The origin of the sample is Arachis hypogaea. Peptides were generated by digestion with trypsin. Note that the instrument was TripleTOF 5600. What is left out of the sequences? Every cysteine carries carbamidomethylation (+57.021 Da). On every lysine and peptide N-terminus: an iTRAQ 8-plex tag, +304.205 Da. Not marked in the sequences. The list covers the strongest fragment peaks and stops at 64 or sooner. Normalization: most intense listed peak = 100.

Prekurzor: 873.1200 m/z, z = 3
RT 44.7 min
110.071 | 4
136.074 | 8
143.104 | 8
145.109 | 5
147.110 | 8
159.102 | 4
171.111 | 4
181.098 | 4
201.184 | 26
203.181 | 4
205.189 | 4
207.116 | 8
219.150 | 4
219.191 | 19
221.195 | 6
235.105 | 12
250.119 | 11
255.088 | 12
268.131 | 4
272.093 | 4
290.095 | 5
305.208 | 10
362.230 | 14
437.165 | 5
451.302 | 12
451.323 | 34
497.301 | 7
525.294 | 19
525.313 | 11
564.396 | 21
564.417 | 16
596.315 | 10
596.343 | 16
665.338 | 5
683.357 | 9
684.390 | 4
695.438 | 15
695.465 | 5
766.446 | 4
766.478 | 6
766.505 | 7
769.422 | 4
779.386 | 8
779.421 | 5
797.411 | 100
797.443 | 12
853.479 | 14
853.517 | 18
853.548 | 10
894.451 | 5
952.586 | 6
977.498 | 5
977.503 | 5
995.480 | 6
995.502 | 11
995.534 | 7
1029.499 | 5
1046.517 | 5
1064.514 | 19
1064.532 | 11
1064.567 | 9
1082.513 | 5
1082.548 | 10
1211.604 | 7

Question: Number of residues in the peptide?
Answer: 19 residues long.

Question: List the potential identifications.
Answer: GYASNPTSFSSDFVSAMIK
Estimated probability: 0.99
Also possible: none found

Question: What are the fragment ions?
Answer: 136.074 [imm(Y)], 235.105 [internal-YA], 290.095 [internal-SSD], 362.230 [b1], 437.165 [internal-FSSD], 451.323 [y1], 497.301 [a2], 525.294 [b2], 564.396 [y2], 596.343 [b3], 683.357 [b4], 695.438 [y3], 766.478 [y4], 779.386 [b5-H2O], 797.411 [b5], 853.517 [y5], 894.451 [b6], 952.586 [y6], 977.498 [b7-H2O], 995.502 [b7], 1064.532 [b8-H2O], 1082.548 [b8], 1211.604 [b9-H2O]

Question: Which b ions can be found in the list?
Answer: b1, b2, b3, b4, b5, b6, b7 and b8.

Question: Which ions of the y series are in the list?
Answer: y1, y2, y3, y4, y5 and y6.